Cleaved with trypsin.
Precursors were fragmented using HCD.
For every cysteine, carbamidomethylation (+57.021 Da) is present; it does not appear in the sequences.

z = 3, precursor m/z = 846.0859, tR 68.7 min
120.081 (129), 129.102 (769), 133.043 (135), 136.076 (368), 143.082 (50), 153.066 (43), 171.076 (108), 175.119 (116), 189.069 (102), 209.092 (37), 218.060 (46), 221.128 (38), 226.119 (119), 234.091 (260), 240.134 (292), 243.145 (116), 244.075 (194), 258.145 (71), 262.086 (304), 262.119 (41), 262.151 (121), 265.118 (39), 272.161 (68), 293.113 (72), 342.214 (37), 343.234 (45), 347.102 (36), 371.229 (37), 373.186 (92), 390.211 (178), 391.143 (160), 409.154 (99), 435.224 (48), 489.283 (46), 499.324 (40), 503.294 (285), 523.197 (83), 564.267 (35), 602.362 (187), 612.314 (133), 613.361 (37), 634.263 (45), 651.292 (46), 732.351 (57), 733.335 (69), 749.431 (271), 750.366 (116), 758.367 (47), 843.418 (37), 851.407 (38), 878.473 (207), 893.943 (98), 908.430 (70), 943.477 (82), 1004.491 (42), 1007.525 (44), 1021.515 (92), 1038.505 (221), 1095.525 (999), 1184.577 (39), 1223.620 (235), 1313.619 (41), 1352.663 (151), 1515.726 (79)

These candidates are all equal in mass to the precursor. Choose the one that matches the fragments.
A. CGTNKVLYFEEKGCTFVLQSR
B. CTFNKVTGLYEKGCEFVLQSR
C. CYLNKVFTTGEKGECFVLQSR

Option B. Counting the matched b and y ions gives 7 for A, 28 for B and 13 for C.

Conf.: 0.99
Fragment assignments:
1095.525,y9
136.076,imm Y
262.086,b2
240.134,int EK-18
503.294,y4
749.431,y6
234.091,a2
1223.620,y10
1038.505,y8
878.473,y7
244.075,b2-18
602.362,y5
390.211,y3
391.143,b3-18
1352.663,y11
133.043,a1
612.314,y10^2+
120.081,imm F
262.151,y2
243.145,y4-18^2+
750.366,b6
175.119,y1
409.154,b3
893.943,y15^2+
373.186,y3-17
1021.515,b9
523.197,b4
943.477,y16^2+
1515.726,y12
293.113,int YE
258.145,int EK
908.430,b8
733.335,b6-17
272.161,int TGL
732.351,b6-18
435.224,int TGLY
758.367,y12^2+
218.060,int GC
651.292,b5
489.283,int FNKV
634.263,b5-17
1007.525,y17^2+
1004.491,b9-17
1313.619,b11
262.119,int FN
1184.577,b10
265.118,int YE-28
851.407,b7
843.418,y14^2+
371.229,int VTGL
342.214,int NKV
347.102,int GCE